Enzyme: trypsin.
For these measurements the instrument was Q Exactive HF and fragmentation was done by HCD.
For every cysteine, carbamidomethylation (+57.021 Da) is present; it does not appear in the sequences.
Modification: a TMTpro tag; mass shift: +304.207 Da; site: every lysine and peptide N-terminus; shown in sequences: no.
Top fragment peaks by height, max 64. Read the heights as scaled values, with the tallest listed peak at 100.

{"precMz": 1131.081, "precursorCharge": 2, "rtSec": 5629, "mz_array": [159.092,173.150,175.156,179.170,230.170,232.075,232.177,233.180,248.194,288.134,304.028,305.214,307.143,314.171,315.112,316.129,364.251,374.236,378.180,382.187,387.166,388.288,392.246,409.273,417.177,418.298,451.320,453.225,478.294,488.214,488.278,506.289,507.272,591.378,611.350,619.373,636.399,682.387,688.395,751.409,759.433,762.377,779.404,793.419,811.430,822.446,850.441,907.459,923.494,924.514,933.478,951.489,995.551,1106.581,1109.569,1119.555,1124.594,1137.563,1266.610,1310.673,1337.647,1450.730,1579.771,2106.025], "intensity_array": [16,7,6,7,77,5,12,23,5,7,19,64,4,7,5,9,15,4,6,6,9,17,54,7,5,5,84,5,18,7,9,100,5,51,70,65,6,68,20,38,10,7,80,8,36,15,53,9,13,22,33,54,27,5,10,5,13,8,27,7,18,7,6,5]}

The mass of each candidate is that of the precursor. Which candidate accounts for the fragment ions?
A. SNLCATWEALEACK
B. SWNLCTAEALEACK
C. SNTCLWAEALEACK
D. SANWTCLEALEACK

SNLCATWEALEACK, listed as A. Matched fragment ions of the b and y series: 19 for A, 13 for B, 14 for C and 13 for D.

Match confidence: near certain, 99%
Marked peaks: 506.289 = b2, 451.320 = y1, 779.404 = b4, 611.350 = y2, 682.387 = y3, 619.373 = b3, 305.214 = tag ion, 392.246 = b1, 951.489 = b6, 850.441 = b5, 591.378 = a3, 751.409 = a4, 811.430 = y4, 933.478 = b6-H2O, 1266.610 = b8, 995.551 = y6, 924.514 = y5, 1337.647 = b9, 478.294 = a2, 159.092 = immonium W, 364.251 = a1, 822.446 = a5, 923.494 = a6, 1124.594 = y7, 1109.569 = a7, 316.129 = int(WE), 387.166 = int(WEA), 488.278 = b2-H2O, 793.419 = y4-H2O, 1137.563 = b7, 1450.730 = b10, 288.134 = int(TW), 1310.673 = y8, 314.171 = int(EAL), 488.214 = int(ATWE), 762.377 = b4-NH3, 1579.771 = b11, 1106.581 = y7-H2O, 232.075 = int(CA), 417.177 = int(TWE), 1119.555 = b7-H2O